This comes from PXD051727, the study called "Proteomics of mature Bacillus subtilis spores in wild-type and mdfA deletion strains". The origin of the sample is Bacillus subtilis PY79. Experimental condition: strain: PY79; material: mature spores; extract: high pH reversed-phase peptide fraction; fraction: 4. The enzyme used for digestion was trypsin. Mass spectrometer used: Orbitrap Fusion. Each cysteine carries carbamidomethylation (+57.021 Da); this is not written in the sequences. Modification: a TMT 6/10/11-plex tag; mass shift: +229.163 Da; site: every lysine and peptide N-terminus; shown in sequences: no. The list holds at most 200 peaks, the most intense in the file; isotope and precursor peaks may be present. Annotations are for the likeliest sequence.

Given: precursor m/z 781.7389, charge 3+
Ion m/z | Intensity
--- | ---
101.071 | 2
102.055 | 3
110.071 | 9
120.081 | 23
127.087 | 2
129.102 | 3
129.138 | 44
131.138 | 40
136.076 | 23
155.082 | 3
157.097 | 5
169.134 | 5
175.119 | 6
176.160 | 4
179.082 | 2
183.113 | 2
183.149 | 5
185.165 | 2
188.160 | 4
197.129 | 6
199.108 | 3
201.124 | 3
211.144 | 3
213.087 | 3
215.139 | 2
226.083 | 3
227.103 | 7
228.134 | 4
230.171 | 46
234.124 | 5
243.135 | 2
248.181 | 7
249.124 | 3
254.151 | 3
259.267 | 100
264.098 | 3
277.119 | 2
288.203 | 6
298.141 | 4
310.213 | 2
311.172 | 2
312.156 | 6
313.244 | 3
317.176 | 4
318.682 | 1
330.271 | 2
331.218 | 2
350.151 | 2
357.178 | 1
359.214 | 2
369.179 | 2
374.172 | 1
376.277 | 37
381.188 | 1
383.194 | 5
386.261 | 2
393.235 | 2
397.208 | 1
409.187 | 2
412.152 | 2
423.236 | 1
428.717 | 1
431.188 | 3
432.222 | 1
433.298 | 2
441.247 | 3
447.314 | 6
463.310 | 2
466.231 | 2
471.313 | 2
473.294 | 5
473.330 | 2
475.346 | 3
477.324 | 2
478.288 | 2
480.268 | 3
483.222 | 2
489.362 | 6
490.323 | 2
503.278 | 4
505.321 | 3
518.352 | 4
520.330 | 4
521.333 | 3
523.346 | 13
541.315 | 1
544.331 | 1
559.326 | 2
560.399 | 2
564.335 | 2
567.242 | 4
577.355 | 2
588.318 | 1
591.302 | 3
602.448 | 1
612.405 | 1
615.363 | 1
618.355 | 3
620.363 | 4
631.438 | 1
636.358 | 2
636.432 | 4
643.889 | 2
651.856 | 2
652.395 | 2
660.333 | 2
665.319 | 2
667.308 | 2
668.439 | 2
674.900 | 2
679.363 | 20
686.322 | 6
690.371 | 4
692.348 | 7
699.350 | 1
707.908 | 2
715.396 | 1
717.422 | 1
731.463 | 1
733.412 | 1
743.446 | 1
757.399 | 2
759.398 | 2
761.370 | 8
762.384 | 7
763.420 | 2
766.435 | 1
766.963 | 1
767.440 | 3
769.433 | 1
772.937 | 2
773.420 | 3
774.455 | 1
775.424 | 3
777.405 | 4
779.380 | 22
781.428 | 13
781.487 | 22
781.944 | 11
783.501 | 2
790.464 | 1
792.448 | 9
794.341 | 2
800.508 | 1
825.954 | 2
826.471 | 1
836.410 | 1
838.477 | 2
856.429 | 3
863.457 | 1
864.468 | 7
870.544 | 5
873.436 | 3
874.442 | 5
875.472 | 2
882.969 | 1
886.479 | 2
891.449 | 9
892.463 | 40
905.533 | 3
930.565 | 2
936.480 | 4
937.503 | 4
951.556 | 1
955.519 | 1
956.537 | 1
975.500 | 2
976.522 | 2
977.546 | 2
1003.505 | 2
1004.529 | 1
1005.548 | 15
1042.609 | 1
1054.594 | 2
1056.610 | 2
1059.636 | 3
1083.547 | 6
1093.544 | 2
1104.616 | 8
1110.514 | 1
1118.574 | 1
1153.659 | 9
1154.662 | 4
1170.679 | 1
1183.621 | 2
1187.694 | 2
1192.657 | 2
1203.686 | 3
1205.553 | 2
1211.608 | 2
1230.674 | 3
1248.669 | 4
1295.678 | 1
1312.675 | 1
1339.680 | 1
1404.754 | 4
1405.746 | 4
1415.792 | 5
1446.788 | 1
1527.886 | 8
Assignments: y1 +R at 175.119; y3 +QE at 432.222; y5 +EV at 660.333; y6 +L at 773.420; y7 +Y at 936.480; y8 +F at 1083.547; y9 +Q at 1211.608; y10 +Q at 1339.680; b1 +E at 359.214; b3 +MT at 591.302; b4 +V at 690.371; b5 +S at 777.405; b6 +N at 891.449; b7 +I at 1004.529; b5-H2O at 759.398; b6-H2O at 873.436; a1 at 331.218; a6 at 863.457; imm(Q) at 101.071; imm(E) at 102.055; imm(F) at 120.081; imm(Y) at 136.076; tag ion at 230.171; reporter at 129.138; reporter at 131.138
Best candidate: EMTVSNIQQFYLEVQER
Estimated probability: 90%
Formula: C100[13C]4H164N25[15N]O33S
Precursor mass error: +7.2 ppm
Protein match: DEAD-box ATP-dependent RNA helicase CshA (cshA, P96614)
Precursor neutral mass: 2342.195 Da
Order taken from the database: M2-T3, E13-V14, Q15-E16